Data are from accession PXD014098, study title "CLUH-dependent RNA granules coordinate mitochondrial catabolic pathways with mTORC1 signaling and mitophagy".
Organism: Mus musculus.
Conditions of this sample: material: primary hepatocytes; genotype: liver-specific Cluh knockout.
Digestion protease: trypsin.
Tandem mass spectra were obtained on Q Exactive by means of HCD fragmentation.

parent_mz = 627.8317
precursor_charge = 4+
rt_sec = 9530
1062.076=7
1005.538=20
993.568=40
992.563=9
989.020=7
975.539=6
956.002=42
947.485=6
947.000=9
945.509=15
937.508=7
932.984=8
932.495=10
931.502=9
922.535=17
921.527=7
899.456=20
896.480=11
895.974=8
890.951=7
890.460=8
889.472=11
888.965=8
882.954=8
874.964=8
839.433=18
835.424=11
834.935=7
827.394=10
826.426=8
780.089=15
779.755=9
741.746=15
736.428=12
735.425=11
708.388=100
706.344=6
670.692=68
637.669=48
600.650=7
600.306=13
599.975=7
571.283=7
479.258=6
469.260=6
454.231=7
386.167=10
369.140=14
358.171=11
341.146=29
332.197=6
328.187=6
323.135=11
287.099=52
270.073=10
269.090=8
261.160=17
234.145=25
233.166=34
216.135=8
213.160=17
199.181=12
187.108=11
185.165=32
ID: GNDVLVIEC[+57.0215]NLRASRSFPFVSK [90%]
Explained intensity: 59%
Cleavages seen: 8 of 21
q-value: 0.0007
From protein: Carbamoyl-phosphate synthase [ammonia], mitochondrial (Cps1, Q8C196)
Residues: 1248-1269
Protein's organism: Mus musculus
Precursor neutral mass: 2507.298 Da
Peak assignments:
int. VL-CO	185.165
int. VS	187.108
int. VL	213.160
y2-H2O	216.135
y2	234.145
b3-H2O	269.090
b3-NH3	270.073
b3	287.099
int. DVL	328.187
a4	358.171
b4-NH3	369.140
b4	386.167
y15(3+)	599.975
y15(3+)+i	600.306
y16(3+)	637.669
y17(3+)	670.692
y18(3+)	708.388
y20(3+)	779.755
y20(3+)+i	780.089
y14-NH3(2+)	826.426
y14(2+)	834.935
y15-H2O(2+)	890.460
y15-NH3(2+)	890.951
y15(2+)	899.456
y16-H2O(2+)	947.000
y16-NH3(2+)	947.485
y16(2+)	956.002
y17(2+)	1005.538
y18(2+)	1062.076